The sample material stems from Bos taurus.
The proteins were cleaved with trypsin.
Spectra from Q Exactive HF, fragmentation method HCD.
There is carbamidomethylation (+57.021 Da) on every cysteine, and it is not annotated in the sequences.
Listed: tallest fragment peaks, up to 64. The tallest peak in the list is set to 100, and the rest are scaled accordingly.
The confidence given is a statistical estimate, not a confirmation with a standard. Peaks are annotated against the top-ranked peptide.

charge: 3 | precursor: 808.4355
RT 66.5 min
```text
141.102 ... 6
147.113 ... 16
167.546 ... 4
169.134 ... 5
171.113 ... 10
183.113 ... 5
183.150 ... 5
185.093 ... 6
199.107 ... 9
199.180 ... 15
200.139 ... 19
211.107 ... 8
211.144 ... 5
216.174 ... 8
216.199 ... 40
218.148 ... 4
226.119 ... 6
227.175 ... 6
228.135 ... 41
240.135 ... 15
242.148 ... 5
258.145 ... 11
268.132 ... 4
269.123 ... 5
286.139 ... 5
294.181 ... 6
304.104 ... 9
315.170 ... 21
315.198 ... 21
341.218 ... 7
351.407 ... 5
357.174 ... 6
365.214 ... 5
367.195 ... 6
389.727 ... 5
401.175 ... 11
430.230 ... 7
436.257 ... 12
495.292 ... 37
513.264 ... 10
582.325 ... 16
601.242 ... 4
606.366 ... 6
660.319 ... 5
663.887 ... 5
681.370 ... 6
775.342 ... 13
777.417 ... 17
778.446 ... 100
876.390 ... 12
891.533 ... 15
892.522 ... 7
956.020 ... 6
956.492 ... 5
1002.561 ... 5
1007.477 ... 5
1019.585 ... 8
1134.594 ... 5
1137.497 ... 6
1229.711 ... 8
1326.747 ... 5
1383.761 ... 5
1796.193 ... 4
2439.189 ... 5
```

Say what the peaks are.
y1 (147.113) | y3 (341.218) | y3(2+) (171.113) | y5 (495.292) | y6 (582.325) | y8 (778.446) | y8(2+) (389.727) | y9 (891.533) | y10 (1019.585) | y12 (1229.711) | y13(2+) (663.887) | y20(2+) (956.020) | b2 (228.135) | b3 (315.170) | b5 (513.264) | y10-NH3 (1002.561) | y12-H2O(2+) (606.366) | b2-NH3 (211.107) | a2 (200.139) | PL-CO internal (183.150) | SP internal (185.093) | PT internal (199.107) | PL internal (211.144) | PAG internal (226.119) | LQ internal (242.148) | SPT-H2O internal (268.132) | SPT internal (286.139) | PTPA internal (367.195) | PPLQ internal (436.257)

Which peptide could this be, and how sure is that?
- NLSPTPAGSSQGPPLQIPVSPGPPK (confidence 99%)

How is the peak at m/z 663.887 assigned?
For m/z 663.887, the assignment is y13(2+): the last 13 residues (PPLQIPVSPGPPK), charge 2+.

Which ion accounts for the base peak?
m/z 778.446 is y8: the last 8 residues (PVSPGPPK), charge 1+.

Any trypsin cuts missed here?
No.